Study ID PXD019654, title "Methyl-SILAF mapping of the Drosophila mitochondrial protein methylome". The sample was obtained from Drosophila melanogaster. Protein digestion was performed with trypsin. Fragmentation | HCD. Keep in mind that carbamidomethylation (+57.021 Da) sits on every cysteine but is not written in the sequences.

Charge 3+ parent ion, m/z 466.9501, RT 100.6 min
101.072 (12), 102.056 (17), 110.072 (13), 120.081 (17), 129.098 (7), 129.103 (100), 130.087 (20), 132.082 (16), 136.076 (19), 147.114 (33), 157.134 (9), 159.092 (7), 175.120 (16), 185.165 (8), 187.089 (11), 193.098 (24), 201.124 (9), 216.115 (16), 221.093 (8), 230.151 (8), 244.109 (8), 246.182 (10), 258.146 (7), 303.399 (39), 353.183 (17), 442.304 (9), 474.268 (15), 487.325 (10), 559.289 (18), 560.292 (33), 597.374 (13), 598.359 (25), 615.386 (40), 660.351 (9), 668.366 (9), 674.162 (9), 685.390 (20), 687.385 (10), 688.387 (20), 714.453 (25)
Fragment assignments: 147.114 y1 +K, 246.182 y2 +V, 487.325 y4 +QL, 615.386 y5 +Q, 714.453 y6 +V, 230.151 b2 +TK, 442.304 b4 +LV, 685.390 b6 +NE, 129.103 y1-H2O, 130.087 y1-NH3, 598.359 y5-NH3, 668.366 b6-NH3, 101.072 imm. Q, 102.056 imm. E
Matches:
1. TKLVNEVQQLVK (very strong)
PTMs: none | Theoretical neutral mass: 1397.8242 Da | Explained intensity: 47% | Bond coverage: 7 of 11 | Precursor neutral mass: 1397.828 Da | Order not shown by the fragments: T1-K2, L3-V4, N5-E6, Q9-L10